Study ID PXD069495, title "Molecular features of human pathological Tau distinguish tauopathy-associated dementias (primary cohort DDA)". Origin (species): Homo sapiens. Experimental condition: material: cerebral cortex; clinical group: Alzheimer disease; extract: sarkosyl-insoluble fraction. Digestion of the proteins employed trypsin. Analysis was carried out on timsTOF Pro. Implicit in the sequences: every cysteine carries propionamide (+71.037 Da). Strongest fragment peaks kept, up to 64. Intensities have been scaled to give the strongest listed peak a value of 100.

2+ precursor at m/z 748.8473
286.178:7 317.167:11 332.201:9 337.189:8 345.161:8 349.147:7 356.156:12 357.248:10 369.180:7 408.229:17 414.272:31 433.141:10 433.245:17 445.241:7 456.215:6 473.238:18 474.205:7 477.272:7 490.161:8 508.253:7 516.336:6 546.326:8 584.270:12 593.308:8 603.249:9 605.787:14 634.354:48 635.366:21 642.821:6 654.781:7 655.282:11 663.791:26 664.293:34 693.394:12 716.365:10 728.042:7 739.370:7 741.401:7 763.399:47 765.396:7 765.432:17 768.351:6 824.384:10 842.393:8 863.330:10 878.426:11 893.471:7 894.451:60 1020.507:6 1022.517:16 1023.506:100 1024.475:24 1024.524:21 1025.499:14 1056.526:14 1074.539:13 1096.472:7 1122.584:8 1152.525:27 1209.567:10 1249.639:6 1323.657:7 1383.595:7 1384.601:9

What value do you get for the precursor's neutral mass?
Evaluating 2 × (m/z − 1.00728) gives 1495.680 Da.

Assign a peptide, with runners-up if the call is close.
LGCEEMEGYGPLK (0.99)

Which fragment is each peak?
894.451: y8; 634.354: y6; 763.399: y7; 664.293: y11++ 13C; 414.272: y4; 1152.525: y10; 663.791: y11++; 655.282: y11-NH3++; 317.167: a3; 863.330: b7; 357.248: y3; 433.141: int CEE; 603.249: b5; 1384.601: y12 13C; 345.161: b3; 490.161: int GCEE; 1383.595: y12; 474.205: b4; 654.781: y11-H2O++
Another precursor seems to contribute: TASNVEEAFINTAK, charge 2, m/z 747.88; its peaks: 433.245: y4; 473.238: b5; 546.326: y5; 693.394: y6; 893.471: y8; 1022.517: y9